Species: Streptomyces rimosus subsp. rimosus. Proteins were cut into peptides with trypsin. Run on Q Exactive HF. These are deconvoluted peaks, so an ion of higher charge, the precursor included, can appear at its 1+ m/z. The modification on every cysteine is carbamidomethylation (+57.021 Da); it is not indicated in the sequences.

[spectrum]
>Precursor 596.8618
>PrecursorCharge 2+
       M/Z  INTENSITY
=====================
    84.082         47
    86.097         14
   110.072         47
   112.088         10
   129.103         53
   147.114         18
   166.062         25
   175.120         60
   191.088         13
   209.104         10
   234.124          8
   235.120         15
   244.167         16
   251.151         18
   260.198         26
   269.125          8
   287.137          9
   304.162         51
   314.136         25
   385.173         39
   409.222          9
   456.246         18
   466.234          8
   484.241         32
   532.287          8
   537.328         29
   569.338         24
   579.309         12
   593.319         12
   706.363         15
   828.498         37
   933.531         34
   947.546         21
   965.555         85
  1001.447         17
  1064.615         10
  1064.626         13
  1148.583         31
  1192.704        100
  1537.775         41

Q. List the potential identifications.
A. KVHSLRPDIK
Conf.: 0.99

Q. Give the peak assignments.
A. immonium K-NH3 84.082 | immonium L/I 86.097 | immonium H 110.072 | immonium R-NH3 112.088 | y1-H2O 129.103 | y1 147.114 | y2 260.198 | y7 828.498 | b8 933.531 | y8-H2O 947.546 | y8 965.555 | y9 1064.626

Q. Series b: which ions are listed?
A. b8.